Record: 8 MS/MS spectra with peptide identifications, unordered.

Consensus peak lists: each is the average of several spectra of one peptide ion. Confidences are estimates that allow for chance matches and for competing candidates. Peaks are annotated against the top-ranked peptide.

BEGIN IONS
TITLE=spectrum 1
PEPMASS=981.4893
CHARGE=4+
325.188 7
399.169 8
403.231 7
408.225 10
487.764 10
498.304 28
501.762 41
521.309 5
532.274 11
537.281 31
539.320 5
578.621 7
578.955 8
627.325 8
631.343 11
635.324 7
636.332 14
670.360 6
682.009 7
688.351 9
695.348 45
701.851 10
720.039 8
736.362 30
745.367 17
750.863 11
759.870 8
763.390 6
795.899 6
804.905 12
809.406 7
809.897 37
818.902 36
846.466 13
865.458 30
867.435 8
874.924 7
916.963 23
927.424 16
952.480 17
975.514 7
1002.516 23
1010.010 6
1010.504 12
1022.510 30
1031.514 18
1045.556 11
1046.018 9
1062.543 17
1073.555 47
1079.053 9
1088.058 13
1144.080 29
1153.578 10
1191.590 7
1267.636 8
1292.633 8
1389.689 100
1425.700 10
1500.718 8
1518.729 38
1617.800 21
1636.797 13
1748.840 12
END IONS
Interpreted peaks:
* 403.231 = y3
* 532.274 = y4
* 631.343 = y5
* 846.466 = y7
* 975.514 = y8
* 1062.543 = y9
* 1191.590 = y10
* 1292.633 = y11
* 1389.689 = y12
* 695.348 = y12++
* 1518.729 = y13
* 759.870 = y13++
* 1617.800 = y14
* 809.406 = y14++
* 1748.840 = y15
* 874.924 = y15++
* 1010.504 = y18++
* 1046.018 = y19++
* 1144.080 = y21++
* 1425.700 = y26++
* 498.304 = b4
* 865.458 = b7
* 1002.516 = b8
* 501.762 = b8++
* 1073.555 = b9
* 537.281 = b9++
* 636.332 = b11++
* 701.851 = b12++
* 745.367 = b13++
* 1636.797 = b14
* 818.902 = b14++
* 867.435 = b15++
* 578.621 = b15+++
* 916.963 = b16++
* 952.480 = b17++
* 635.324 = b17+++
* 1031.514 = b19++
* 1088.058 = b20++
* 1153.578 = b21++
* 1267.636 = b23++
* 1500.718 = y13-H2O
* 750.863 = y13-H2O++
* 627.325 = b11-H2O++
* 736.362 = b13-H2O++
* 809.897 = b14-H2O++
* 1022.510 = b19-H2O++
* 1079.053 = b20-H2O++
* 1045.556 = a9
* 325.188 = int(PVAG)
* 539.320 = int(PVAGTL)
* 578.955 = b15+++ iso1
Interpretation: RLIDYGFHAPTMSFPVAGTLMVEPTESESKVELDR (99%)
Modified residues: none | Share of listed intensity explained: 90% | Bond coverage: 24 of 34

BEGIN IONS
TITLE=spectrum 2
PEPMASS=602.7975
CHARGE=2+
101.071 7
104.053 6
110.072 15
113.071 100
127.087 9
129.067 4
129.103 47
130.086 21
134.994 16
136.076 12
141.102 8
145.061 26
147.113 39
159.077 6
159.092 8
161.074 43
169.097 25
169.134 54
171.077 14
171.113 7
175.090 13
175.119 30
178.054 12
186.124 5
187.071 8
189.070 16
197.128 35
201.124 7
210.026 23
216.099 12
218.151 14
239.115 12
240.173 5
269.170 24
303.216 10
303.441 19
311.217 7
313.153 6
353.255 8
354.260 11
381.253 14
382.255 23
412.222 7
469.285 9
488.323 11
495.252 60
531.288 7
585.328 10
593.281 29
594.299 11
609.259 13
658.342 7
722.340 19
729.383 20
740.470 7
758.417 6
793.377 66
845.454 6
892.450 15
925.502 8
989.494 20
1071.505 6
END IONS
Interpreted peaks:
* 147.113 = y1
* 218.151 = y2
* 609.259 = y5
* 722.340 = y6
* 793.377 = y7
* 892.450 = y8
* 989.494 = y9
* 495.252 = y9++
* 145.061 = b2
* 216.099 = b3
* 313.153 = b4
* 412.222 = b5
* 129.103 = y1-H2O
* 130.086 = y1-NH3
* 201.124 = y2-NH3
* 658.342 = y6-CH4SO
* 729.383 = y7-CH4SO
* 925.502 = y9-CH4SO
* 381.253 = int(PVAI)
* 104.053 = M immonium
Interpretation: SGAPVAIEM(ox)DAK (99%)
Modified residues: oxidation on M9 | Share of listed intensity explained: 38% | Bond coverage: 8 of 11

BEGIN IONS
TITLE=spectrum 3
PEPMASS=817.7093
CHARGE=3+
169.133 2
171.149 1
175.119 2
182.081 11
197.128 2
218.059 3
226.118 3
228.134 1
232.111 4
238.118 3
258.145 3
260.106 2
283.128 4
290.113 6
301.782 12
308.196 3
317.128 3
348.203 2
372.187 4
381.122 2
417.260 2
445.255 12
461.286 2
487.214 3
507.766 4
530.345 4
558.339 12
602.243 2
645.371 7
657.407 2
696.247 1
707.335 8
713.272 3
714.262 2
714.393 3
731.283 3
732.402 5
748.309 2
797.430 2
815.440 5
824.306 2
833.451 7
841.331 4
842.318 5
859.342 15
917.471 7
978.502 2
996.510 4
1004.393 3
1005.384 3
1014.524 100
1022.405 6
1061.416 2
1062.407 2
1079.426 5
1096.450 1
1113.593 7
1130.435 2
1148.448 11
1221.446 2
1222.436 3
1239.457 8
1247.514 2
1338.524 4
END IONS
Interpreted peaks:
* 182.081 = y1
* 283.128 = y2
* 707.335 = y6
* 917.471 = y8
* 1014.524 = y9
* 507.766 = y9++
* 1113.593 = y10
* 258.145 = b3
* 372.187 = b4
* 487.214 = b5
* 602.243 = b6
* 731.283 = b7
* 859.342 = b8
* 1022.405 = b9
* 1079.426 = b10
* 1239.457 = b11
* 1338.524 = b12
* 996.510 = y9-H2O
* 713.272 = b7-H2O
* 714.262 = b7-NH3
* 841.331 = b8-H2O
* 842.318 = b8-NH3
* 1004.393 = b9-H2O
* 1005.384 = b9-NH3
* 1061.416 = b10-H2O
* 1062.407 = b10-NH3
* 1221.446 = b11-H2O
* 1222.436 = b11-NH3
* 169.133 = int(VP-CO)
* 197.128 = int(VP)
* 218.059 = int(GC(cam))
* 228.134 = int(LN)
* 232.111 = int(C(cam)V-CO)
* 260.106 = int(C(cam)V)
* 308.196 = int(PPI)
* 317.128 = int(GC(cam)V)
* 348.203 = int(PIH)
* 381.122 = int(YGC(cam))
* 445.255 = int(PPIH)
* 461.286 = int(PIHL)
* 558.339 = int(PPIHL)
* 645.371 = int(PPIHLS)
Interpretation: SGLNDDEQYGC(cam)VVPPIHLSSTY (99%)
Modified residues: carbamidomethylation on C11 | Share of listed intensity explained: 78% | Bond coverage: 15 of 21

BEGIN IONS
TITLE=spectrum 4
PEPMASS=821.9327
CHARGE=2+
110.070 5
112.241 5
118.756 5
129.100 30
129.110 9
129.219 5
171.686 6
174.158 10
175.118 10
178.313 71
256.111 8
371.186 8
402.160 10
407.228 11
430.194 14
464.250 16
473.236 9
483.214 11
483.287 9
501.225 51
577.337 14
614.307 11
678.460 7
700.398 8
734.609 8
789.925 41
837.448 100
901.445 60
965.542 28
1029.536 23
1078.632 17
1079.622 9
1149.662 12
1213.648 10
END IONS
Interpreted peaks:
* 175.118 = y1
* 901.445 = y8
* 1029.536 = y9
* 1213.648 = y11
* 430.194 = b5
* 501.225 = b6
* 614.307 = b7
* 837.448 = y8-CH4SO
* 965.542 = y9-CH4SO
* 1078.632 = y10-CH4SO
* 1149.662 = y11-CH4SO
* 483.214 = b6-H2O
* 473.236 = a6
* 789.925 = parent-CH4SO++
* 371.186 = int(DAAI)
* 129.110 = R immonium
* 1079.622 = y10-CH4SO iso1
Interpretation: SGVDAAIKPGNTLPM(ox)R (90%)
Modified residues: oxidation on M15 | Share of listed intensity explained: 65% | Bond coverage: 5 of 15

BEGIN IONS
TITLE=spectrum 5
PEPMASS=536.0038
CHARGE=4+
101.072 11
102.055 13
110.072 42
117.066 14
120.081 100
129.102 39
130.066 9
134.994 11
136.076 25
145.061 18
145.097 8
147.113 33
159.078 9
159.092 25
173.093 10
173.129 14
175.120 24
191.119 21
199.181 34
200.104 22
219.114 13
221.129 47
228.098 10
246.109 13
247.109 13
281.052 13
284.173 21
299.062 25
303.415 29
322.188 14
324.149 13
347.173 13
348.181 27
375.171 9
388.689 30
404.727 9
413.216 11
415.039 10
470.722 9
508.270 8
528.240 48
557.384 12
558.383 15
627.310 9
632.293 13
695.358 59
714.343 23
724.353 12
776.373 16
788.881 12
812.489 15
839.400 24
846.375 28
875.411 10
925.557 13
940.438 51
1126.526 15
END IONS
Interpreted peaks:
* 147.113 = y1
* 284.173 = y2
* 413.216 = y3
* 528.240 = y4
* 627.310 = y5
* 714.343 = y6
* 940.438 = y8
* 470.722 = y8++
* 1126.526 = y9
* 632.293 = y10++
* 724.353 = y12++
* 788.881 = y13++
* 839.400 = y14++
* 145.061 = b2
* 246.109 = b3
* 129.102 = y1-H2O
* 228.098 = b3-H2O
* 375.171 = b4-H2O
* 117.066 = a2
* 145.097 = int(AT-CO)
* 159.078 = int(GT)
* 173.093 = int(AT)
* 191.119 = int(FA-CO)
* 219.114 = int(FA)
* 322.188 = int(AIH)
* 324.149 = int(HW)
* 508.270 = int(AIHW)
* 102.055 = E immonium
* 110.072 = H immonium
* 120.081 = F immonium
* 159.092 = W immonium
Interpretation: SGTFATEAIHWPESVDEHK (99%)
Modified residues: none | Share of listed intensity explained: 56% | Bond coverage: 14 of 18

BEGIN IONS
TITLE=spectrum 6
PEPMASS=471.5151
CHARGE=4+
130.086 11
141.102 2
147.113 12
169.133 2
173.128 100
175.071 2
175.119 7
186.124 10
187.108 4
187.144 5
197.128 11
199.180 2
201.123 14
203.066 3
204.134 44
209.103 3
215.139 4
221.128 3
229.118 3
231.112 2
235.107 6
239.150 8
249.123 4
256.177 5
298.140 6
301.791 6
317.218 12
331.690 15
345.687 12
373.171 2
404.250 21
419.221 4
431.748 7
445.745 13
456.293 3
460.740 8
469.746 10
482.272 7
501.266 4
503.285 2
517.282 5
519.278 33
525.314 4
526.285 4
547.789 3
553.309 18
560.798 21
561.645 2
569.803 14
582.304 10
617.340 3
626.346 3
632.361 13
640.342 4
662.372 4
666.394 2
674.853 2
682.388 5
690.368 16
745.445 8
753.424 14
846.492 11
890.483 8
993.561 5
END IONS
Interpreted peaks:
* 147.113 = y1
* 204.134 = y2
* 317.218 = y3
* 404.250 = y4
* 519.278 = y5
* 632.361 = y6
* 745.445 = y7
* 846.492 = y8
* 993.561 = y9
* 561.645 = y15+++
* 201.123 = b2
* 456.293 = b4
* 682.388 = b6
* 753.424 = b7
* 890.483 = b8
* 445.745 = b8++
* 569.803 = b10++
* 626.346 = b11++
* 130.086 = y1-NH3
* 186.124 = y2-H2O
* 187.108 = y2-NH3
* 501.266 = y5-H2O
* 560.798 = b10-H2O++
* 617.340 = b11-H2O++
* 173.128 = a2
* 175.071 = int(DS-CO)
* 187.144 = int(TL-CO)
* 197.128 = int(TL-H2O)
* 203.066 = int(DS)
* 209.103 = int(AH)
* 215.139 = int(TL)
* 221.128 = int(FT-CO)
* 229.118 = int(LD)
* 231.112 = int(FT-H2O)
* 249.123 = int(FT)
* 256.177 = int(VR)
* 298.140 = int(PEA)
* 373.171 = int(DSLG)
* 482.272 = int(VRPE)
Interpretation: SIVRPEAHFTLLDSLGK (99%)
Modified residues: none | Share of listed intensity explained: 73% | Bond coverage: 13 of 16

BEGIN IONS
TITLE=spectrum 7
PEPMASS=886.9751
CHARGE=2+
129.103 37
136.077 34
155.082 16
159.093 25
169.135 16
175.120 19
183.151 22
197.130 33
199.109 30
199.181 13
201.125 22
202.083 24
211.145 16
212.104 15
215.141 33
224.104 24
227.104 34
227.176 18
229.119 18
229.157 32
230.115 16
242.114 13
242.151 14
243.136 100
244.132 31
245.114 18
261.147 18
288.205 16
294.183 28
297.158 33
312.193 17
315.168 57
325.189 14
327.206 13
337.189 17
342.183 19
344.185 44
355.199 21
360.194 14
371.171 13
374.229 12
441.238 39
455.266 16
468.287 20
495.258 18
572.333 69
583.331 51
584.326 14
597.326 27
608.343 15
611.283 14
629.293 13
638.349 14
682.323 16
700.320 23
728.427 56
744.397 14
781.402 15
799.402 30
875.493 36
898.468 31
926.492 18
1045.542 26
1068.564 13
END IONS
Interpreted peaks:
* 261.147 = y2
* 374.229 = y3
* 728.427 = y7
* 875.493 = y8
* 629.293 = b7
* 700.320 = b8
* 799.402 = b9
* 898.468 = b10
* 1045.542 = b11
* 243.136 = y2-H2O
* 611.283 = b7-H2O
* 682.323 = b8-H2O
* 781.402 = b9-H2O
* 224.104 = int(PGS-H2O)
* 242.114 = int(PGS)
* 355.199 = int(PGSL)
* 468.287 = int(PGSLL)
* 597.326 = int(PGSLLE)
Interpretation: SGQGDALAVVFPGSLLEL (90%)
Modified residues: none | Share of listed intensity explained: 31% | Bond coverage: 7 of 17

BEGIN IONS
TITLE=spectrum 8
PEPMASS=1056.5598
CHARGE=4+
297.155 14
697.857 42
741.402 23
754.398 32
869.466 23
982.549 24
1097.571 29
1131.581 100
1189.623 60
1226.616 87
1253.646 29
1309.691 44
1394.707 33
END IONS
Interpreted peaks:
* 1189.623 = y11
* 1131.581 = y20++
* 741.402 = b6
* 869.466 = b7
* 982.549 = b8
* 1097.571 = b9
* 1226.616 = b10
* 1394.707 = b12
* 697.857 = b12++
* 754.398 = b13++
* 297.155 = int(PQA)
Interpretation: RGIEWVQIDEPALVLELPQAWLDAYKPAYDALQGQVK (90%)
Modified residues: none | Share of listed intensity explained: 86% | Bond coverage: 9 of 36

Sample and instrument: The biological source of the sample is Escherichia coli. Fragmentation used: HCD.